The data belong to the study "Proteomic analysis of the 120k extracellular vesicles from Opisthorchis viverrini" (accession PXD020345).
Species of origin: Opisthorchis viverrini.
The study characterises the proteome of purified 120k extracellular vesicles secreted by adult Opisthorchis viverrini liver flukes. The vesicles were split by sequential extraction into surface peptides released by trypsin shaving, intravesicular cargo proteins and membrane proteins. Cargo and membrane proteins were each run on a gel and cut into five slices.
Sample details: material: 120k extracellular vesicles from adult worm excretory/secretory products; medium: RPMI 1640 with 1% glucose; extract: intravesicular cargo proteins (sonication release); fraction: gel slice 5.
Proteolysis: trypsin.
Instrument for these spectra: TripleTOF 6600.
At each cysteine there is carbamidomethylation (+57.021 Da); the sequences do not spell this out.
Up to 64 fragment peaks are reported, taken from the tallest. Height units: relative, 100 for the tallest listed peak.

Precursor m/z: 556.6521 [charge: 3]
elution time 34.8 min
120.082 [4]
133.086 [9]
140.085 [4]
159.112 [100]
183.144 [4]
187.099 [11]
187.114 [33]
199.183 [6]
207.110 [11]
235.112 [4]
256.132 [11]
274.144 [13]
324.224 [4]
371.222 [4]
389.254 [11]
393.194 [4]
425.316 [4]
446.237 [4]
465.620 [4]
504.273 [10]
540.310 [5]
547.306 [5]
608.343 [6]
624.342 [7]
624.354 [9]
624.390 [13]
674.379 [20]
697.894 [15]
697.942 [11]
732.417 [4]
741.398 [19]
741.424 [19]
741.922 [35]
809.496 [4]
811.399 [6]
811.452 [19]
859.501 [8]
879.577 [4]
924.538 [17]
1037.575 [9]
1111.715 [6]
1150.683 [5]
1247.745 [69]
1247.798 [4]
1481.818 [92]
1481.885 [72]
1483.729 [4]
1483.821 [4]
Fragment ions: 120.082 is Imm-F; 159.112 is a2; 187.114 is b2; 256.132 is b3-H2O; 274.144 is b3; 324.224 is internal PII; 389.254 is y3; 504.273 is y4; 624.390 is y11^2; 674.379 is y6; 697.894 is y12^2; 732.417 is y13-H2O^2; 741.424 is y13^2; 811.452 is y7; 924.538 is y8; 1037.575 is y9; 1150.683 is y10; 1247.745 is y11; 1481.818 is y13
Potential peptides:
  SVSFPIILHGLDTIR, 0.99
Mods: none; Elemental formula: C77H126N20O21; Intensity explained: 63%; Bond coverage: 10 of 14; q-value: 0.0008; Measured neutral mass: 1666.934 Da; Order not fixed by the main ion series: S1-V2, G10-L11, T13-R15